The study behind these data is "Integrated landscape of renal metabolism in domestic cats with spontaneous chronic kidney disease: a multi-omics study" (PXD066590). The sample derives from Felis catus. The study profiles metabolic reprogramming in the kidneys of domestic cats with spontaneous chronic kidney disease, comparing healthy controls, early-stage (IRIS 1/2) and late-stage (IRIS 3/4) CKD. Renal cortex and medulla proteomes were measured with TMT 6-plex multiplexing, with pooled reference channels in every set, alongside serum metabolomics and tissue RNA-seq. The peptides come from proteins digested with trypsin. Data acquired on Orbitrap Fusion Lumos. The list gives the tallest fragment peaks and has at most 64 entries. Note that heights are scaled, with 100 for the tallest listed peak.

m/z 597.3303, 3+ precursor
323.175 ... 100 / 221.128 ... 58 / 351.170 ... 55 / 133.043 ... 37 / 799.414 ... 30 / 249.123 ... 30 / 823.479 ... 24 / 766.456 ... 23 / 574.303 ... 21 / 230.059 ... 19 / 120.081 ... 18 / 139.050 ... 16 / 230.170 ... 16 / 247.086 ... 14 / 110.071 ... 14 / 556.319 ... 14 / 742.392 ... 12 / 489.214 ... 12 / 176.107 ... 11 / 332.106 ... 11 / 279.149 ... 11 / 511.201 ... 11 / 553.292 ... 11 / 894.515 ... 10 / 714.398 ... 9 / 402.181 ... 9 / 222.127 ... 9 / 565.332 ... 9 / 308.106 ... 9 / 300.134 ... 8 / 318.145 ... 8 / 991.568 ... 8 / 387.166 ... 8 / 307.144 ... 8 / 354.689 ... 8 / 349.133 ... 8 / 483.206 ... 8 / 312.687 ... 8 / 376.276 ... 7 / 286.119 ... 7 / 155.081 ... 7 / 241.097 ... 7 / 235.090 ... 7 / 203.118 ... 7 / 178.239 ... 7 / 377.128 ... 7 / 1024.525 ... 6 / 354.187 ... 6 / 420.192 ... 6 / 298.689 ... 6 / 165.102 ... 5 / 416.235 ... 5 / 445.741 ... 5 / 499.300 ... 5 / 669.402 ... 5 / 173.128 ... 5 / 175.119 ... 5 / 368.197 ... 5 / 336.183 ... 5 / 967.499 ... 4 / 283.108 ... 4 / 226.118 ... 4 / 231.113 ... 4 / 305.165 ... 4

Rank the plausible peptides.
1. [+229.1629]-GETGPAGPAGPIGPVGAR (confident)

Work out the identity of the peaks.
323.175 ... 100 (unassigned) / 221.128 ... 58 (unassigned) / 351.170 ... 55 (unassigned) / 133.043 ... 37 (unassigned) / 799.414 ... 30 (b7) / 249.123 ... 30 (unassigned) / 823.479 ... 24 (y9) / 766.456 ... 23 (y8) / 574.303 ... 21 (b4) / 230.059 ... 19 (unassigned) / 120.081 ... 18 (unassigned) / 139.050 ... 16 (unassigned) / 230.170 ... 16 (intact tag) / 247.086 ... 14 (unassigned) / 110.071 ... 14 (unassigned) / 556.319 ... 14 (y6) / 742.392 ... 12 (b6) / 489.214 ... 12 (unassigned) / 176.107 ... 11 (unassigned) / 332.106 ... 11 (unassigned) / 279.149 ... 11 (unassigned) / 511.201 ... 11 (unassigned) / 553.292 ... 11 (unassigned) / 894.515 ... 10 (y10) / 714.398 ... 9 (a6) / 402.181 ... 9 (unassigned) / 222.127 ... 9 (unassigned) / 565.332 ... 9 (unassigned) / 308.106 ... 9 (unassigned) / 300.134 ... 8 (unassigned) / 318.145 ... 8 (unassigned) / 991.568 ... 8 (y11) / 387.166 ... 8 (unassigned) / 307.144 ... 8 (unassigned) / 354.689 ... 8 (unassigned) / 349.133 ... 8 (unassigned) / 483.206 ... 8 (unassigned) / 312.687 ... 8 (unassigned) / 376.276 ... 7 (unassigned) / 286.119 ... 7 (unassigned) / 155.081 ... 7 (unassigned) / 241.097 ... 7 (unassigned) / 235.090 ... 7 (unassigned) / 203.118 ... 7 (unassigned) / 178.239 ... 7 (unassigned) / 377.128 ... 7 (unassigned) / 1024.525 ... 6 (b10) / 354.187 ... 6 (unassigned) / 420.192 ... 6 (unassigned) / 298.689 ... 6 (unassigned) / 165.102 ... 5 (unassigned) / 416.235 ... 5 (b2) / 445.741 ... 5 (unassigned) / 499.300 ... 5 (y5) / 669.402 ... 5 (y7) / 173.128 ... 5 (unassigned) / 175.119 ... 5 (y1) / 368.197 ... 5 (unassigned) / 336.183 ... 5 (unassigned) / 967.499 ... 4 (b9) / 283.108 ... 4 (unassigned) / 226.118 ... 4 (internal GPA) / 231.113 ... 4 (unassigned) / 305.165 ... 4 (unassigned)

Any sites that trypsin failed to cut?
None.

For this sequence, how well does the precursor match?
The calculated m/z is 597.3301, so the error is +0.3 ppm.

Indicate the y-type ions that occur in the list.
y1, y5, y6, y7, y8, y9, y10 and y11.